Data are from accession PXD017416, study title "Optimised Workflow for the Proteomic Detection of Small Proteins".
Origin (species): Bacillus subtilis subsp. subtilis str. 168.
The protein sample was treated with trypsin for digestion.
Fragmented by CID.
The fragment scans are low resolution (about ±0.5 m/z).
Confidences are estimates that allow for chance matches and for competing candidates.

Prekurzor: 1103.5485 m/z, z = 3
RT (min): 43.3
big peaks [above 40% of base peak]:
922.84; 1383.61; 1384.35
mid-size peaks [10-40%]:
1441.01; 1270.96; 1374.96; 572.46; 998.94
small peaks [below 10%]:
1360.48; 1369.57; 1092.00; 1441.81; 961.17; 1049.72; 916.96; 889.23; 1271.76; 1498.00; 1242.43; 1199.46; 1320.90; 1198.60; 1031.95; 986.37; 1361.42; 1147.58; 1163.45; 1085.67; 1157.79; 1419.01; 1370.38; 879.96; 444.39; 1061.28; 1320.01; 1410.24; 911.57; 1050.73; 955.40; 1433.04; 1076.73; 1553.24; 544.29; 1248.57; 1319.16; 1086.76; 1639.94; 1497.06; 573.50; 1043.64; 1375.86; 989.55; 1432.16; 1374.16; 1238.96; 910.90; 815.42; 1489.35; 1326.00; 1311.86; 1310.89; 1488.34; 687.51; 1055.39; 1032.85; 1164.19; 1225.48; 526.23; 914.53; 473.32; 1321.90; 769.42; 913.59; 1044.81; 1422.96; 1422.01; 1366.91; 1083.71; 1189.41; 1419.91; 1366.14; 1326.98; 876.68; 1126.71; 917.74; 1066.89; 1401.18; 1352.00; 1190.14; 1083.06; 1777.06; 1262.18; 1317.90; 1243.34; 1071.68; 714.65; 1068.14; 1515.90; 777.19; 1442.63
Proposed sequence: ESVLDPQGSAVQHALHSMTYNEVQDVRIGK, 99%
Calculated monoisotopic mass: 3307.6255 Da | Backbone bonds with an ion: 13 of 29 | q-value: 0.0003 | Protein's organism: Bacillus subtilis | Neutral mass: 3307.624 Da
Peak identities: 922.84 [y_25 3+] | 1383.61 [y_25 2+] | 1441.01 [y_26 2+] | 1270.96 [y_23 2+] | 572.46 [y_5] | 998.94 [y_27 3+] | 1360.48 [b_25-H2O 2+ or b_25-NH3 2+] | 1369.57 [b_25 2+] | 1049.72 [y_18 2+] | 889.23 [y_15 2+] | 1157.79 [y_10] | 1076.73 [b_20 2+] | 1553.24 [b_28 2+] | 544.29 [b_5] | 1639.94 [y_14] | 573.50 [y_5 iso1] | 1043.64 [y_9] | 815.42 [y_7] | 1311.86 [b_24 2+] | 1044.81 [y_9 iso1]